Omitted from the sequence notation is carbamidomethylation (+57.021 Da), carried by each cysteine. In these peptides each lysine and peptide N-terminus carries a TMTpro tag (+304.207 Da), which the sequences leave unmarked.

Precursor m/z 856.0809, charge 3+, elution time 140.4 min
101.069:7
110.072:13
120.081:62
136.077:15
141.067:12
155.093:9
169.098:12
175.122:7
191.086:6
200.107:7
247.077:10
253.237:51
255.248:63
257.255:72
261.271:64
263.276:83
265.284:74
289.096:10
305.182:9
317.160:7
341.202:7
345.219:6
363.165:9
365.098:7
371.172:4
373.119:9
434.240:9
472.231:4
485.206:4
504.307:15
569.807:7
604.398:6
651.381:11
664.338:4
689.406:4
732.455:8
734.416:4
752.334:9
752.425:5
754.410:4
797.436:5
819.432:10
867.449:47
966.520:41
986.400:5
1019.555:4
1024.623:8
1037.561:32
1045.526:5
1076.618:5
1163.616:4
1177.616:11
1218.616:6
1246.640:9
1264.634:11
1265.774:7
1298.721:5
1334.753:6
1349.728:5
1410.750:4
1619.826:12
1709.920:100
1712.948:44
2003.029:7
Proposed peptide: QAFTDVATGSLGQGLGAACGM(ox)AY (0.90)
Calculated monoisotopic mass: 2565.2164 Da | Error: +1.7 ppm | Explained intensity: 25% | Backbone bonds with an ion: 7 of 22 | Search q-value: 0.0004 | Observed mass: 2565.221 Da | Residues whose order the peaks leave open: Q1-A2, T8-Q13, G14-Y23
Peak assignments:
120.08  immonium F
136.08  immonium Y
289.10  internal ACG
504.31  b2
651.38  b3
734.42  b4-H2O
752.43  b4
867.45  b5
966.52  b6
986.40  y10
1019.56  b7-H2O
1037.56  b7
1177.62  b9-H2O
1264.63  b10-H2O
1619.83  b14-H2O

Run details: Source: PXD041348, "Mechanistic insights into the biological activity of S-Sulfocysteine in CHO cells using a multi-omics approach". organism=Cricetulus griseus. The sample: run type: fraction series; strain: CHO-K1 GS; material: cells; extract: tryptic peptides, high pH reversed-phase fraction; fraction: fraction 3. The proteins were cleaved with trypsin. Instrument: timsTOF Pro.